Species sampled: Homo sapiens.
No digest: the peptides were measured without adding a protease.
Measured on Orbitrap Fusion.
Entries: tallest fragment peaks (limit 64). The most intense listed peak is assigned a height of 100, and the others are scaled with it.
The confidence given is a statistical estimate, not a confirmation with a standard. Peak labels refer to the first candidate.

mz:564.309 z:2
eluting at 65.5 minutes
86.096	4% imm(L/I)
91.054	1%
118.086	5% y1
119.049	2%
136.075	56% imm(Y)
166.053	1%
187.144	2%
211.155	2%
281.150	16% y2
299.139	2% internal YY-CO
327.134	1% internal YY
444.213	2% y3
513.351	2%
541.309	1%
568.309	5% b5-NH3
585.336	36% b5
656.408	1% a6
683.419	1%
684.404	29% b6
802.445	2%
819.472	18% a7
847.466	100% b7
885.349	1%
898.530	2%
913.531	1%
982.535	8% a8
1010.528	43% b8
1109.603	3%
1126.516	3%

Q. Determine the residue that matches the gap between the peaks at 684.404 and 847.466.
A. The two peaks differ by 163.062; this matches tyrosine (Y), residue mass 163.063.

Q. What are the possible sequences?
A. RVITDVYYV
Match probability: 0.99

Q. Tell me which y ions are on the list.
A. y1, y2 and y3.

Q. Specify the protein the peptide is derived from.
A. TP53-binding protein 1 (TP53BP1, Q12888), residues 1252 to 1260.

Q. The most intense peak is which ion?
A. The peak at m/z 847.466 belongs to b7, i.e. the first 7 residues (RVITDVY), charge 1+.